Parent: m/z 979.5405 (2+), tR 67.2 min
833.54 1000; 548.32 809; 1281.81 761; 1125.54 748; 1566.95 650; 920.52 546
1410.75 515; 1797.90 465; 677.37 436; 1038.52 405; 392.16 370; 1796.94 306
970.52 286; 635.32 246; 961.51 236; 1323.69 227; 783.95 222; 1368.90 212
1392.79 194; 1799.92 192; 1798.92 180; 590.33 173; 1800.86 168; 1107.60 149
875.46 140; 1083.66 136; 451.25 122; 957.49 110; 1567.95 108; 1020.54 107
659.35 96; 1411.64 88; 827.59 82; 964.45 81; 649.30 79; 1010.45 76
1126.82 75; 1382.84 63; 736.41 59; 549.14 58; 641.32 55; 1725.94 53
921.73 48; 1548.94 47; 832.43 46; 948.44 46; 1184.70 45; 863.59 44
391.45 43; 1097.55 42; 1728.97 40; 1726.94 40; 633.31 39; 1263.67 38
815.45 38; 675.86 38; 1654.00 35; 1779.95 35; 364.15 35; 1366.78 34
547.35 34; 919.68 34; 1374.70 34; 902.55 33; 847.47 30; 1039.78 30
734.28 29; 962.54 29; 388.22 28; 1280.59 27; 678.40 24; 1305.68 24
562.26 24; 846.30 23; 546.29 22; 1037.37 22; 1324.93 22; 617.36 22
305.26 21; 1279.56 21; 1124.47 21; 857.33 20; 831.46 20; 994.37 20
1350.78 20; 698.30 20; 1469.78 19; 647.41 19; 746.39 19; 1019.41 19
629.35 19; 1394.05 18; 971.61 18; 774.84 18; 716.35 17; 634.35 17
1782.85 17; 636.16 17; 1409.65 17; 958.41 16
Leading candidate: [TMTpro]-SPTSPTYSPTSPK[TMTpro], probability 0.99
Mods: a TMTpro tag on the N-terminus and a TMTpro tag on K13 | Calculated mass: 1957.0654 Da | Mass error: +0.6 ppm | Explained intensity: 74% | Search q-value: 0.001 | Source protein: DNA-directed RNA polymerase II subunit RPB1 (Polr2a, P08775) | Observed mass: 1957.066 Da | Cleavage: one end was not made by the enzyme
Ion assignments:
mz,ion
451.25,y1 +K[TMTpro]
548.32,y2 +P
635.32,y3 +S
736.41,y4 +T
833.54,y5 +P
920.52,y6 +S
1083.66,y7 +Y
1184.70,y8 +T
1281.81,y9 +P
641.32,y9^2+
1368.90,y10 +S
1469.78,y11 +T
1566.95,y12 +P
783.95,y12^2+
392.16,b1 +[TMTpro]-S
590.33,b3 +PT
677.37,b4 +S
875.46,b6 +PT
1038.52,b7 +Y
1125.54,b8 +S
1323.69,b10 +PT
1410.75,b11 +S
617.36,y3-18
815.45,y5-18
902.55,y6-18
1263.67,y9-18
1350.78,y10-18
1548.94,y12-18
659.35,b4-18
1020.54,b7-18
1107.60,b8-18
1305.68,b10-18
1392.79,b11-18
364.15,a1
562.26,a3
649.30,a4
847.47,a6
1097.55,a8
970.52,prec-18^2+
549.14,y2 isotope
636.16,y3 isotope
678.40,b4 isotope
1411.64,b11 isotope
1567.95,y12 isotope

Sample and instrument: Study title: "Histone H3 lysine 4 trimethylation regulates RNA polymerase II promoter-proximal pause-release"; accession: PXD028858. Source species: Mus musculus. Experimental condition: strain: E14 embryonic stem cells, DPY30-mAID; material: cells; extract: immunoprecipitate; mixed conditions: vehicle (DMSO) 0 h and auxin 8 h; anti-RNA polymerase II and IgG control pull-downs. Digestion enzyme: trypsin. The spectra come from Orbitrap Fusion Lumos, and fragmentation was by CID. Fragment masses are of low resolution, good to about 0.5 m/z.